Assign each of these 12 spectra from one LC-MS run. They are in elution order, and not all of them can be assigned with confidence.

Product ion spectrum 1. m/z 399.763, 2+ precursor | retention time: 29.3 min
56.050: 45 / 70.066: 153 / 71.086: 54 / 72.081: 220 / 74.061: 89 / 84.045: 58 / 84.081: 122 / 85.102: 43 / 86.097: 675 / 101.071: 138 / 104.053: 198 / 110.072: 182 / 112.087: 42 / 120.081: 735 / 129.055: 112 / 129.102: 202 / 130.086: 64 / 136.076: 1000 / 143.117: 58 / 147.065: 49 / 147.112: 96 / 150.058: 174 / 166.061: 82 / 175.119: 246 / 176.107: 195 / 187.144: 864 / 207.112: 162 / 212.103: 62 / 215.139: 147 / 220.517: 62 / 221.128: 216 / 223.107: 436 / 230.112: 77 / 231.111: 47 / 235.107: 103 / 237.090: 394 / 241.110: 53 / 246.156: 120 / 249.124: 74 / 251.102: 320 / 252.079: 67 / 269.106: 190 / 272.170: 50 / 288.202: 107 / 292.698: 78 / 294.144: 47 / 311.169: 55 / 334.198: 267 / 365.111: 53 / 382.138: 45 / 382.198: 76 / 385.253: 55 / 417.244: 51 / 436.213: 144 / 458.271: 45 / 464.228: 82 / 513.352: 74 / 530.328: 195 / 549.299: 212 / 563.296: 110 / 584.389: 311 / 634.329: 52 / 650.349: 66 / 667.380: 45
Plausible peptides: {"TIAKIPR": "65%"}
Neutral mass: 797.511 Da
Peak identities:
m/z 70.066: P immonium
m/z 74.061: a1
m/z 84.081: K-NH3 immonium
m/z 86.097: L/I immonium
m/z 112.087: R-NH3 immonium
m/z 175.119: y1
m/z 187.144: a2
m/z 215.139: b2
m/z 272.170: y2
m/z 292.698: y5²⁺
m/z 385.253: y3
m/z 513.352: y4
m/z 584.389: y5

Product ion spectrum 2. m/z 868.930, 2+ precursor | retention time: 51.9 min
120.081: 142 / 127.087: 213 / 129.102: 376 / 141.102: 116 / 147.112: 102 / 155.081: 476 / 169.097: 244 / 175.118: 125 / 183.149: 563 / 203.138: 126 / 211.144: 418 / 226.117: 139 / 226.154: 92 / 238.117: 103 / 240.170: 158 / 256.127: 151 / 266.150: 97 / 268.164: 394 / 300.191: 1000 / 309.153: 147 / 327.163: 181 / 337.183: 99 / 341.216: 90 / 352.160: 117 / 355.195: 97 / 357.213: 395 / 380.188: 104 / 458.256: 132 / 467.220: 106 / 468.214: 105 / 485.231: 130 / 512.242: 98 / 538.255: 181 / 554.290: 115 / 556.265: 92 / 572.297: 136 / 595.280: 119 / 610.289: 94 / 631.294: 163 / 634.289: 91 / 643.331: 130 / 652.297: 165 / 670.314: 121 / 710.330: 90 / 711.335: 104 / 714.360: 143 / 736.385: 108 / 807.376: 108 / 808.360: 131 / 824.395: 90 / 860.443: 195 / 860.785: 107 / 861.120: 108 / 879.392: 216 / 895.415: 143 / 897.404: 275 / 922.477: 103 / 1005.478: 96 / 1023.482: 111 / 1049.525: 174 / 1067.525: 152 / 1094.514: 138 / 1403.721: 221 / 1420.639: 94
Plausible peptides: {"ASPAGTAGGPGAGAAAGGTGPLA": "99%"}
Taxon: Homo sapiens
Neutral mass: 1735.845 Da
Peak identities:
m/z 203.138: y2
m/z 226.117: int PAG
m/z 238.117: b3-H2O
m/z 256.127: b3
m/z 268.164: int GPL
m/z 300.191: y3
m/z 309.153: b4-H2O
m/z 327.163: b4
m/z 357.213: y4
m/z 458.256: y5
m/z 467.220: b6-H2O
m/z 485.231: b6
m/z 538.255: b7-H2O
m/z 554.290: y7-H2O
m/z 556.265: b7
m/z 572.297: y7
m/z 595.280: b8-H2O
m/z 643.331: y8
m/z 652.297: b9-H2O
m/z 670.314: b9
m/z 714.360: y9
m/z 824.395: b11
m/z 895.415: b12
m/z 1005.478: b14-H2O
m/z 1023.482: b14
m/z 1049.525: y14-H2O
m/z 1067.525: y14
m/z 1094.514: b15

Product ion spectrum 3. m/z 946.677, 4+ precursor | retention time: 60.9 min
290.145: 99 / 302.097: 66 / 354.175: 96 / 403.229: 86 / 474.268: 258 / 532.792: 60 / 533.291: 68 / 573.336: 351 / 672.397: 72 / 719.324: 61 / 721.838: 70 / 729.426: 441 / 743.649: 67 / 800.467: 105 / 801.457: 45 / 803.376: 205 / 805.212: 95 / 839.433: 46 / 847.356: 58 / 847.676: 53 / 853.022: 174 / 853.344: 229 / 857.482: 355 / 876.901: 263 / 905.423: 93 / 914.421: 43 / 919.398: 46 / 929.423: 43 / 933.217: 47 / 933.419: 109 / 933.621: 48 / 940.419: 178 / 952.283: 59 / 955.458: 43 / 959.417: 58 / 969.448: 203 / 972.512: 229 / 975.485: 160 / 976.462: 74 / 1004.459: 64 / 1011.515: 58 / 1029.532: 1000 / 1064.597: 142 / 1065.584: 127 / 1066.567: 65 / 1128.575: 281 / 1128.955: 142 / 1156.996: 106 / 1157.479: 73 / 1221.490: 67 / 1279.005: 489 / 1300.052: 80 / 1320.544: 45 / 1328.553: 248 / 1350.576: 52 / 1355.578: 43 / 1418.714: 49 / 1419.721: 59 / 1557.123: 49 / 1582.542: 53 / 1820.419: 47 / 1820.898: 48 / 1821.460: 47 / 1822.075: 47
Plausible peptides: {"KLVHD(-18.01)M(+15.99)NHPPSGEYFGQCGGCGEDVVGDGAGVVALDR": "15%", "KLVHDM(+15.99)NHPPS(-18.01)GEYFGQCGGCGEDVVGDGAGVVALDR": "5%", "KLVHDM(+15.99)NHPPSGE(-18.01)YFGQCGGCGEDVVGDGAGVVALDR": "5%"}
Same sequence; the site is what is uncertain.
Neutral mass: 3782.679 Da
Peak identities (top candidate):
m/z 290.145: y2
m/z 302.097: int GED
m/z 403.229: y3
m/z 474.268: y4
m/z 573.336: y5
m/z 672.397: y6
m/z 729.426: y7
m/z 800.467: y8
m/z 853.022: b24³⁺
m/z 857.482: y9
m/z 955.458: b8-H2O
m/z 972.512: y10
m/z 1011.515: y11-H2O
m/z 1029.532: y11
m/z 1156.996: b22²⁺
m/z 1221.490: b23²⁺
m/z 1279.005: b24²⁺
m/z 1300.052: y27-H2O²⁺
m/z 1328.553: b25²⁺

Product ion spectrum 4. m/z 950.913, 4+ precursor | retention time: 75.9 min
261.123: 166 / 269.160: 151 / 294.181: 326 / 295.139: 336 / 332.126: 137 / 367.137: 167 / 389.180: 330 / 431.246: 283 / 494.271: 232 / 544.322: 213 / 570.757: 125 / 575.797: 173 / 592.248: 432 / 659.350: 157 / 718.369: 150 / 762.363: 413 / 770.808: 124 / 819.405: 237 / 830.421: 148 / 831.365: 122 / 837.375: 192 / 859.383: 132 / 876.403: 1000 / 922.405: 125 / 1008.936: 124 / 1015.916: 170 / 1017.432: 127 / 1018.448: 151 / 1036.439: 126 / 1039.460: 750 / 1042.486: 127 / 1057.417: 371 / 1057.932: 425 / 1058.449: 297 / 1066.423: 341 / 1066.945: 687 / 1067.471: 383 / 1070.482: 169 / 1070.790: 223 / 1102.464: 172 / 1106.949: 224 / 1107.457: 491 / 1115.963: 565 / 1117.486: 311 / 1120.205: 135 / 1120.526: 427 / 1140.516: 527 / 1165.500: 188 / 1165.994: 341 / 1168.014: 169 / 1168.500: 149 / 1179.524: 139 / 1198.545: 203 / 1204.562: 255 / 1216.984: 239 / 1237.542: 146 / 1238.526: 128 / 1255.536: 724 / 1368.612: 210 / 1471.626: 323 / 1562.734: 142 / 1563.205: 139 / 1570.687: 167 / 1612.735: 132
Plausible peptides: {"AKS(+79.97)PQPPVEEEDEHFDDTVVCLDTYNCDLHFK": "90%"}
Taxon: Homo sapiens
Neutral mass: 3799.623 Da
Peak identities:
m/z 269.160: b3-H3PO4
m/z 294.181: y2
m/z 332.126: int CLD
m/z 367.137: b3
m/z 431.246: y3
m/z 494.271: b5-H3PO4
m/z 544.322: y4
m/z 570.757: y9²⁺
m/z 592.248: b5
m/z 659.350: y5
m/z 762.363: y6
m/z 859.383: y7-NH3
m/z 876.403: y7
m/z 1015.916: b17²⁺
m/z 1017.432: b18-H3PO4²⁺
m/z 1039.460: y8
m/z 1057.417: b18-H2O²⁺
m/z 1057.932: b18-NH3²⁺
m/z 1066.423: b18²⁺
m/z 1070.482: y27³⁺
m/z 1106.949: b19-H2O²⁺
m/z 1107.457: b19-NH3²⁺
m/z 1115.963: b19²⁺
m/z 1140.516: y9
m/z 1165.500: b20²⁺
m/z 1165.994: b20²⁺ iso1
m/z 1168.014: b21-H3PO4²⁺
m/z 1216.984: b21²⁺
m/z 1237.542: y10-H2O
m/z 1238.526: y10-NH3
m/z 1255.536: y10
m/z 1368.612: y11
m/z 1471.626: y12
m/z 1570.687: y13

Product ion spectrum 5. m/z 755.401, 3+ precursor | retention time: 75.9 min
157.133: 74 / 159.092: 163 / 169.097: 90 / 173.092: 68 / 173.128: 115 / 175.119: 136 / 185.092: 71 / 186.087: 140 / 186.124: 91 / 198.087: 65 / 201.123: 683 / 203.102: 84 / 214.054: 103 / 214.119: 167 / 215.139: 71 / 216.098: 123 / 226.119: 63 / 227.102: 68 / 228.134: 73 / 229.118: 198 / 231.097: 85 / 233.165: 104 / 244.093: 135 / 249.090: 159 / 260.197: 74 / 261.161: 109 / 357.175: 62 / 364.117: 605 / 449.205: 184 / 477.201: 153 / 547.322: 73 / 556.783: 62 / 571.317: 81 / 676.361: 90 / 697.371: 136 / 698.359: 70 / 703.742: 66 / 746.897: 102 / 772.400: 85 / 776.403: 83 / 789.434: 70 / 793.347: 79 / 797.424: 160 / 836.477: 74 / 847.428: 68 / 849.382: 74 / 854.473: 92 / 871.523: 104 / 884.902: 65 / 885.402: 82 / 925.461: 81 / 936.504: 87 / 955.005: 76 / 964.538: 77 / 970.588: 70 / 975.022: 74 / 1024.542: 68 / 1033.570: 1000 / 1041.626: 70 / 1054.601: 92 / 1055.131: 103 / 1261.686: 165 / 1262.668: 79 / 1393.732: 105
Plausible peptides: {"LNEKQSCTVARILHGGMIHR via the M+1 peak": "35%"}
Neutral mass: 2263.181 Da (M+1 peak)
Peak identities:
m/z 175.119: y1
m/z 228.134: b2
m/z 357.175: b3
m/z 797.424: b14²⁺
m/z 1033.570: y9

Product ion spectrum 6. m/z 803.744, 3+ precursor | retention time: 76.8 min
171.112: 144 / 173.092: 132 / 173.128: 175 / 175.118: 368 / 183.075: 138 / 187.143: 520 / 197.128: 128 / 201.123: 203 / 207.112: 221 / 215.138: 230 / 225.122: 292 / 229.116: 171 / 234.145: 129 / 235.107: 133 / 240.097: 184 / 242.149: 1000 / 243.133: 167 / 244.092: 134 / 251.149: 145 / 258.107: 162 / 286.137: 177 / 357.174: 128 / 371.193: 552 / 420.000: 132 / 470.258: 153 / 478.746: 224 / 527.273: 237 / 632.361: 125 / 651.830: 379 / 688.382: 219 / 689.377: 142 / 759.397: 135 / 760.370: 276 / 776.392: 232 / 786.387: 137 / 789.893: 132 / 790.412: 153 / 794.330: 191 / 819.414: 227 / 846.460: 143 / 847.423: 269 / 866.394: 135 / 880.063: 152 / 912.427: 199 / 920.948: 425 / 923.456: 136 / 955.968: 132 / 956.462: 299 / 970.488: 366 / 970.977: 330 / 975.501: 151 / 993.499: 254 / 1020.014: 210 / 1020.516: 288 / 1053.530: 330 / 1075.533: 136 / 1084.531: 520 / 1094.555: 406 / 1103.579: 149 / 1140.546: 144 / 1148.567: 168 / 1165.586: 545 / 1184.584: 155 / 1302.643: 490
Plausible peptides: {"LQEVVFDYLHATAYQNTALGR": "99%"}
Taxon: Homo sapiens
Neutral mass: 2408.210 Da
Peak identities:
m/z 171.112: int LG
m/z 173.092: int AT
m/z 175.118: y1
m/z 201.123: int EV-CO
m/z 207.112: int AY-CO
m/z 225.122: b2-NH3
m/z 229.116: int EV
m/z 235.107: int AY
m/z 240.097: int QE-H2O
m/z 242.149: b2
m/z 251.149: int LH
m/z 258.107: int QE
m/z 357.174: int QEV
m/z 371.193: b3
m/z 470.258: b4
m/z 651.830: y12²⁺
m/z 759.397: y7
m/z 789.893: y14²⁺
m/z 847.423: y15²⁺
m/z 912.427: y16-NH3²⁺
m/z 920.948: y16²⁺
m/z 970.488: y17²⁺
m/z 975.501: y9-H2O
m/z 993.499: y9
m/z 1020.014: y18²⁺
m/z 1020.516: y18²⁺ iso1
m/z 1075.533: y19-H2O²⁺
m/z 1084.531: y19²⁺
m/z 1094.555: y10
m/z 1148.567: y20²⁺
m/z 1165.586: y11
m/z 1302.643: y12

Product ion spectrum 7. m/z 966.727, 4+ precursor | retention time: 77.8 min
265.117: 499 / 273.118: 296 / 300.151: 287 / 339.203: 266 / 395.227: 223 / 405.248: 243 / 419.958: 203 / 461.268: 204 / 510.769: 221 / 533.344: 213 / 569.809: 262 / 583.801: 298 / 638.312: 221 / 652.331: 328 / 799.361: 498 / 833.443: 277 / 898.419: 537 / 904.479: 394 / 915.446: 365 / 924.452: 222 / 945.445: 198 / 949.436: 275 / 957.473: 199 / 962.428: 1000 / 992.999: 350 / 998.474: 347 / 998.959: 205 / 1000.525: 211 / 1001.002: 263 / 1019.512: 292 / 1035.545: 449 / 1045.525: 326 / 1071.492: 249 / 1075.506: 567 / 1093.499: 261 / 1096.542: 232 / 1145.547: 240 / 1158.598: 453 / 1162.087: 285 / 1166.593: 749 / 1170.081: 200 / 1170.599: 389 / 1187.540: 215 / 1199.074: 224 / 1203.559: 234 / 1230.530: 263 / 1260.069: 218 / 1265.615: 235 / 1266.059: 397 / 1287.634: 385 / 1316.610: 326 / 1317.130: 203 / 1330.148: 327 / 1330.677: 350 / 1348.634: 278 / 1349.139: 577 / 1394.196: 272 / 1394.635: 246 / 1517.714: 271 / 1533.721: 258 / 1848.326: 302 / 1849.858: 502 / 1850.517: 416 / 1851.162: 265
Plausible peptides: {"KYLKPSGNMFPTIGDVHLAPFTDEQLYM(+15.99)EQFTK via the M+2 peak": "90%"}
Taxon: Homo sapiens
Neutral mass: 3862.879 Da (M+2 peak)
Peak identities:
m/z 395.227: y3
m/z 405.248: b3
m/z 533.344: b4
m/z 583.801: b10²⁺
m/z 652.331: y5
m/z 799.361: y6
m/z 962.428: y7
m/z 1019.512: b9
m/z 1035.545: b19²⁺
m/z 1075.506: y8
m/z 1166.593: b10
m/z 1203.559: y9
m/z 1265.615: b23²⁺
m/z 1330.148: b24²⁺
m/z 1348.634: y23²⁺
m/z 1349.139: y23²⁺ iso1
m/z 1394.196: b25²⁺
m/z 1849.858: b32-NH3²⁺

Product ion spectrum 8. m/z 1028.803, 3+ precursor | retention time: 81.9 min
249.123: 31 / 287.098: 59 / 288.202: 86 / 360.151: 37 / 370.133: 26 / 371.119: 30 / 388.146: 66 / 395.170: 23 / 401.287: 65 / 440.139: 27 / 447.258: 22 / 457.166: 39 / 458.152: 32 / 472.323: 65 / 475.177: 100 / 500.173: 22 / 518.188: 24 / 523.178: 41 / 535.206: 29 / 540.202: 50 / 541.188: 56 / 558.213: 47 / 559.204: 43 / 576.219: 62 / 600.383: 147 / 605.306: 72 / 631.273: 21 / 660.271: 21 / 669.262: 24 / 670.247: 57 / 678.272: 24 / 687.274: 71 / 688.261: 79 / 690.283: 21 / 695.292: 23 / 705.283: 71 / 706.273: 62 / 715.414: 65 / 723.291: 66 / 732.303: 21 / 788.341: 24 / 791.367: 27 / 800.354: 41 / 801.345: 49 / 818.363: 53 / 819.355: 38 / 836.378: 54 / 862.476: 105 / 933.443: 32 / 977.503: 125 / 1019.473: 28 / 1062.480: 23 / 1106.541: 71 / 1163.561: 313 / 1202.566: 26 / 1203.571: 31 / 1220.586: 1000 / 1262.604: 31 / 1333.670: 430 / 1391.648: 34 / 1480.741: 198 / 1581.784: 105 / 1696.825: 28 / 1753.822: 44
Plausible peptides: {"HGAEPLPSEDENCTLVEVTEEEVENSVK via the M+1 peak": "90%"}
Taxon: Homo sapiens
Neutral mass: 3083.387 Da (M+1 peak)
Peak identities:
m/z 395.170: b4
m/z 447.258: y4
m/z 605.306: b6
m/z 690.283: b13²⁺
m/z 732.303: b14-NH3²⁺
m/z 788.341: b15-H2O²⁺
m/z 933.443: y8
m/z 1062.480: y9
m/z 1163.561: y10
m/z 1262.604: y11
m/z 1391.648: y12

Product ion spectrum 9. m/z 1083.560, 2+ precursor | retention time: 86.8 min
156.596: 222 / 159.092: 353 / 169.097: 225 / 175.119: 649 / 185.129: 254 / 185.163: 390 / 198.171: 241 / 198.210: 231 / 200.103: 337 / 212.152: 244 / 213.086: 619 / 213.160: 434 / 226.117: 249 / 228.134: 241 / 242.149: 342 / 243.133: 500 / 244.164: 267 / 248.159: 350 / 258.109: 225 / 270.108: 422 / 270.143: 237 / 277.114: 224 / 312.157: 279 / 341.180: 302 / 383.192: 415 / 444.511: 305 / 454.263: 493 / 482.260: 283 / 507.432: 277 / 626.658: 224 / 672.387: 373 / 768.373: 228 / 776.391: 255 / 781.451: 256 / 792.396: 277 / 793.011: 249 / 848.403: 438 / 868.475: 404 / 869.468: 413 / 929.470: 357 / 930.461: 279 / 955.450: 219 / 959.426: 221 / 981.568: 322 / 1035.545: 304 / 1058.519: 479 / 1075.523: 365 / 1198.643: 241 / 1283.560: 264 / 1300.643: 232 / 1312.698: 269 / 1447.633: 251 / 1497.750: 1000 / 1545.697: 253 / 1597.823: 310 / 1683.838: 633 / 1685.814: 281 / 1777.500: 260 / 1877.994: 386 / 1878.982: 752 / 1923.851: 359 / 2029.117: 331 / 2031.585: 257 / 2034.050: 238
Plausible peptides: {"LGPDVSVGENCIISGSYILTK via the M+1 peak": "90%"}
Taxon: Homo sapiens
Neutral mass: 2165.105 Da (M+1 peak)
Peak identities:
m/z 248.159: y2
m/z 383.192: b4
m/z 454.263: a5
m/z 482.260: b5
m/z 781.451: y7
m/z 868.475: y8
m/z 981.568: y9
m/z 1497.750: y14
m/z 1683.838: y16
m/z 2034.050: y20-H2O

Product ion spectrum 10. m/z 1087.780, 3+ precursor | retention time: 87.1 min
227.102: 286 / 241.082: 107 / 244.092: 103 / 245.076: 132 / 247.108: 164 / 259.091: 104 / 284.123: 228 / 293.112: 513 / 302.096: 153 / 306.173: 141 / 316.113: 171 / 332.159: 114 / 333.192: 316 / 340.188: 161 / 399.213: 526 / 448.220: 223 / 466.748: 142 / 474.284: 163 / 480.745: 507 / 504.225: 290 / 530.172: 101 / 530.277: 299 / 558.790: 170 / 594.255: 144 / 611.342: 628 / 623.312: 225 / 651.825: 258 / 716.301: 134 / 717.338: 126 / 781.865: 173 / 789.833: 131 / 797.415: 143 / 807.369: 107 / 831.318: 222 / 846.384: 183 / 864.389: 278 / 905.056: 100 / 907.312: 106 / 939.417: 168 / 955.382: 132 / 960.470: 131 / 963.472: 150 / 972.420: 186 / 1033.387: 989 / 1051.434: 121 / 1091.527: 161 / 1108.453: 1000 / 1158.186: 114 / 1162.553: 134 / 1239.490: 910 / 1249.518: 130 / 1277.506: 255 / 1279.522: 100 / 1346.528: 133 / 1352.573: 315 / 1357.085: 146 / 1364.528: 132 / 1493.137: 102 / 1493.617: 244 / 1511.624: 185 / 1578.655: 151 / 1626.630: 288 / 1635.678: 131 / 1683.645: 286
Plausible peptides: {"MRSEPDDSDPFSFDGPEIM(+15.99)GCT(-18.01)GCQIDWK": "25%", "MRSEPDDSDPFSFDGPEIMGCT(-18.01)GCQIDW(+15.99)K": "10%"}
Same sequence; the site is what is uncertain.
Neutral mass: 3260.318 Da
Peak identities (top candidate):
m/z 284.123: int GPE
m/z 332.159: int PFS
m/z 333.192: y2
m/z 340.188: int PEI
m/z 448.220: y3
m/z 504.225: b4
m/z 530.172: int PDDSD
m/z 594.255: int PFSFD
m/z 716.301: b6
m/z 789.833: y14²⁺
m/z 831.318: b7
m/z 955.382: b17²⁺
m/z 1033.387: b9
m/z 1239.490: y11
m/z 1277.506: b11
m/z 1346.528: b12-H2O
m/z 1352.573: y12
m/z 1364.528: b12
m/z 1493.617: b13-H2O
m/z 1511.624: b13
m/z 1578.655: y14
m/z 1626.630: b14
m/z 1635.678: y15
m/z 1683.645: b15

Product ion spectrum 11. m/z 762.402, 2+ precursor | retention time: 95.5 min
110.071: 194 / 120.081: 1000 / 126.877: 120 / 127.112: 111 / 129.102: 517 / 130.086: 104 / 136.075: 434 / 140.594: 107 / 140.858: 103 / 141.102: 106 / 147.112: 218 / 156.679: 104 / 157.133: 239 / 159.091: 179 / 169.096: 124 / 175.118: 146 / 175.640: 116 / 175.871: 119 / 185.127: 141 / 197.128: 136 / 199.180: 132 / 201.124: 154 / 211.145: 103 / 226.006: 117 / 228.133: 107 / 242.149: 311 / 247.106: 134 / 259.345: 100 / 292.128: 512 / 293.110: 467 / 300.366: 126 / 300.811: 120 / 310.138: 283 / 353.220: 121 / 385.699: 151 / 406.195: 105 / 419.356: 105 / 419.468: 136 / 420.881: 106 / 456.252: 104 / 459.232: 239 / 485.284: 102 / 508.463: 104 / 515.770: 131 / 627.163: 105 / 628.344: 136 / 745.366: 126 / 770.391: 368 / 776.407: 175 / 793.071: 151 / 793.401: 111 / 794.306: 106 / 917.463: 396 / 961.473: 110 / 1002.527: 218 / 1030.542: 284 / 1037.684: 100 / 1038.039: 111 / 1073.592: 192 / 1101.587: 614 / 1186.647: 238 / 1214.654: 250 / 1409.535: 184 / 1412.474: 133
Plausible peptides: {"RGEIWQFLALQY": "99%"}
Taxon: Homo sapiens
Neutral mass: 1522.789 Da
Peak identities:
m/z 120.081: F immonium
m/z 136.075: Y immonium
m/z 157.133: int LA-CO
m/z 159.091: W immonium
m/z 185.127: int LA
m/z 242.149: int LQ
m/z 292.128: y2-H2O
m/z 293.110: y2-NH3
m/z 310.138: y2
m/z 385.699: b6²⁺
m/z 406.195: y3-NH3
m/z 456.252: b4
m/z 459.232: b7²⁺
m/z 515.770: b8²⁺
m/z 770.391: b6
m/z 917.463: b7
m/z 1030.542: b8
m/z 1101.587: b9
m/z 1214.654: b10

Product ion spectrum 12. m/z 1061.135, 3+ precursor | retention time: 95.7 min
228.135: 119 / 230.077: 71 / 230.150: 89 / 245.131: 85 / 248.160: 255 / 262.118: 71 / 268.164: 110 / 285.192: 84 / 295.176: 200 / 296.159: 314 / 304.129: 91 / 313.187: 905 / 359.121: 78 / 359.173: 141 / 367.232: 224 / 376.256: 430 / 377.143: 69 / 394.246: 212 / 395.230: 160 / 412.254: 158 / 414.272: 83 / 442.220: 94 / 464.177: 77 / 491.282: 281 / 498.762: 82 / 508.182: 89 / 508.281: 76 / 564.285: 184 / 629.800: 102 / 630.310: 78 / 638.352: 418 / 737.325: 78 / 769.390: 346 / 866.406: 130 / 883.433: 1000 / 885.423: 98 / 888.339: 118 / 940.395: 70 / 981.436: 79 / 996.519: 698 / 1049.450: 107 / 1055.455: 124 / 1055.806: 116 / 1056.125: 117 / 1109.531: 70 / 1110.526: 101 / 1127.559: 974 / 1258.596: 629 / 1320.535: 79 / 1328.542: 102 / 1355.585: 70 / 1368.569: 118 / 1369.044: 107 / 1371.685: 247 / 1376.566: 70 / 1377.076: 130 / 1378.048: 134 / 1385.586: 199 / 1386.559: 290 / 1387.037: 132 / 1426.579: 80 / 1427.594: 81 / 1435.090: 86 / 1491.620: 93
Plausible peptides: {"QALVNCNW(+15.99)S(-18.01)SFNDETCLMMINMFDKTK": "40%"}
Neutral mass: 3180.383 Da
Peak identities:
m/z 228.135: int IN
m/z 230.077: int ND
m/z 230.150: y2-H2O
m/z 245.131: int LM
m/z 248.160: y2
m/z 262.118: int FN
m/z 285.192: a3
m/z 295.176: b3-H2O
m/z 296.159: b3-NH3
m/z 304.129: int S(-18.01)SF
m/z 313.187: b3
m/z 359.121: int NDE
m/z 359.173: int MIN
m/z 376.256: y3
m/z 377.143: int FND
m/z 394.246: b4-H2O
m/z 395.230: b4-NH3
m/z 412.254: b4
m/z 442.220: y7²⁺
m/z 464.177: int SFND
m/z 491.282: y4
m/z 498.762: y8²⁺
m/z 508.182: int NMFD
m/z 564.285: y9²⁺
m/z 629.800: y10²⁺
m/z 638.352: y5
m/z 769.390: y6
m/z 866.406: y7-NH3
m/z 883.433: y7
m/z 996.519: y8
m/z 1055.455: prec-NH3³⁺
m/z 1110.526: y9-NH3
m/z 1127.559: y9
m/z 1258.596: y10
m/z 1328.542: y22²⁺
m/z 1371.685: y11
m/z 1376.566: y23-H2O²⁺
m/z 1377.076: y23-H2O²⁺ iso1
m/z 1385.586: y23²⁺

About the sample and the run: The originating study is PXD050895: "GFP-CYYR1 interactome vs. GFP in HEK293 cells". The sample under study is from Homo sapiens. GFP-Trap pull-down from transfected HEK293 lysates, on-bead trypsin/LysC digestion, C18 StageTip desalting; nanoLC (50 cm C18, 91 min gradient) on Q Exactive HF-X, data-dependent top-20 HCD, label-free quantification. Sample conditions: strain: HEK293; material: cell lysate; extract: GFP-Trap affinity pull-down. Cleaved with trypsin. Instrument: Q Exactive HF-X; fragmentation: HCD.